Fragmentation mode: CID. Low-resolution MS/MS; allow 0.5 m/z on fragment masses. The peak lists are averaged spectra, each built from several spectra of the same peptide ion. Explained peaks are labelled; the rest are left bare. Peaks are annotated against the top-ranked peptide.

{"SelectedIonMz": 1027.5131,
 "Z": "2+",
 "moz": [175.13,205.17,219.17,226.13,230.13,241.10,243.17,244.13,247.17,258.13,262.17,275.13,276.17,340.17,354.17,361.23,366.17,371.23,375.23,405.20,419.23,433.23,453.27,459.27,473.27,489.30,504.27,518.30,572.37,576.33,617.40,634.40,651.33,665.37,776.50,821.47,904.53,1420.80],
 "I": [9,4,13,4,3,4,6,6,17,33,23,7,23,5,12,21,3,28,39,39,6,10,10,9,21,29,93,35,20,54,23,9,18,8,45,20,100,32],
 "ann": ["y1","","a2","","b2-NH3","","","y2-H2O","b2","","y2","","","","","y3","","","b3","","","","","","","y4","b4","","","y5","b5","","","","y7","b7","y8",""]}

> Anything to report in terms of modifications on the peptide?
The answer is no.

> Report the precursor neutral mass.
2053.012 Da, calculated as (m/z − 1.00728) × 2.

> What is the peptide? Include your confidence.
{"VFQEIFGVDDQSLSQVSR": "99%"}

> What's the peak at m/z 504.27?
m/z 504.27 is due to b4, that is, the first 4 residues (VFQE), charge 1+.

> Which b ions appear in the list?
b2, b3, b4, b5 and b7.

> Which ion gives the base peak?
m/z 904.53 is labelled y8, which refers to the last 8 residues (QSLSQVSR), charge 1+.

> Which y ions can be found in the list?
y1, y2, y3, y4, y5, y7 and y8.